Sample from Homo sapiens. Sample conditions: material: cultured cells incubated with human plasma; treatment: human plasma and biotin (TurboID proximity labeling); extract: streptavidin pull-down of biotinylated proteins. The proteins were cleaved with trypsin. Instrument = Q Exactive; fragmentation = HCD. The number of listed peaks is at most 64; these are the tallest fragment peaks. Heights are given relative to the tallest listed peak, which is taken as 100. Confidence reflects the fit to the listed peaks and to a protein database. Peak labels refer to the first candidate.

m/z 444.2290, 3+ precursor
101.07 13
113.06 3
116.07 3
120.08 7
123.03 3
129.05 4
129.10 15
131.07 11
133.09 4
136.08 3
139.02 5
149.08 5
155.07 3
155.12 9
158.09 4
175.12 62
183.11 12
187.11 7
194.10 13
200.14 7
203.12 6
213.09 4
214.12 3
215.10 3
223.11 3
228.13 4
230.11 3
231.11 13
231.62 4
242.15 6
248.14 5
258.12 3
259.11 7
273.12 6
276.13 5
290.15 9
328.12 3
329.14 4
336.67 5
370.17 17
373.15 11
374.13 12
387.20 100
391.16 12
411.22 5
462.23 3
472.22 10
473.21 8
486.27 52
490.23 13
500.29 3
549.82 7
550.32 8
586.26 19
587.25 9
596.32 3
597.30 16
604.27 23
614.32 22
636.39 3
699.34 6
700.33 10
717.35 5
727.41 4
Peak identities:
387.20,y3
175.12,y1
486.27,y4
604.27,b5
614.32,y5
586.26,b5-H2O
370.17,y3-NH3
597.30,y5-NH3
194.10,y3²⁺
101.07,a1
490.23,b4
391.16,b3
374.13,b3-NH3
373.15,b3-H2O
472.22,b4-H2O
700.33,b6-NH3
290.15,y2
473.21,b4-NH3
120.08,F immonium
187.11,internal DV-CO
259.11,b2-NH3
200.14,internal NL-CO
699.34,b6-H2O
273.12,y2-NH3
242.15,internal LQ
276.13,b2
248.14,a2
717.35,b6
213.09,internal PD
329.14,internal DVN
228.13,internal NL
727.41,y6
158.09,y1-NH3
215.10,internal DV
596.32,y5-H2O
214.12,internal VN
258.12,b2-H2O
462.23,a4
ID: QFDVNLQVPDR
Match confidence: very strong, 99%
Could also be: n/a
Molecular formula: C58H91N17O19
Calculated mass: 1329.6677 Da
Bonds covered: 9 of 10